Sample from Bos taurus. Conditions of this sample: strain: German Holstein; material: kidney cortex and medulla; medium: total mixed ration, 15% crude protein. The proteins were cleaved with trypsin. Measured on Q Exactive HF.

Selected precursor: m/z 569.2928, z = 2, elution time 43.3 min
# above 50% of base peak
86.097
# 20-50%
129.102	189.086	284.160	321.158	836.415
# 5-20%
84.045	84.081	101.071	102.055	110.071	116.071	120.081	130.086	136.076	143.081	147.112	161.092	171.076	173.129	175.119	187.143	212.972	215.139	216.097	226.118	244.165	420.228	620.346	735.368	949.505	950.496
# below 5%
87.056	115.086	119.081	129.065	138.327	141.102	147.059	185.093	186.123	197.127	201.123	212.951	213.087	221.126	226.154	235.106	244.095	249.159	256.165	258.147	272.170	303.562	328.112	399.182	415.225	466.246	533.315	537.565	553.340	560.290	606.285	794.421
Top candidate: STLTDSLVC[Propionamide]K
P(correct): 99%
Mods: propionamide on C9
Source protein: Elongation factor 2 (EEF2, Q3SYU2)
Protein positions: 33-42
Order not shown by the fragments: S1-T2
Identified fragments: 84.081 = imm K-NH3 | 86.097 = imm L/I | 129.102 = y1-H2O | 130.086 = y1-NH3 | 147.112 = y1 | 161.092 = a2 | 171.076 = b2-H2O | 173.129 = int SL-CO | 187.143 = int TL-CO | 189.086 = b2 | 197.127 = int TL-H2O | 201.123 = int SL | 215.139 = int TL | 284.160 = b3-H2O | 321.158 = y2 | 420.228 = y3 | 466.246 = y8-H2O(2+) | 533.315 = y4 | 560.290 = prec-H2O(2+) | 620.346 = y5 | 735.368 = y6 | 836.415 = y7 | 949.505 = y8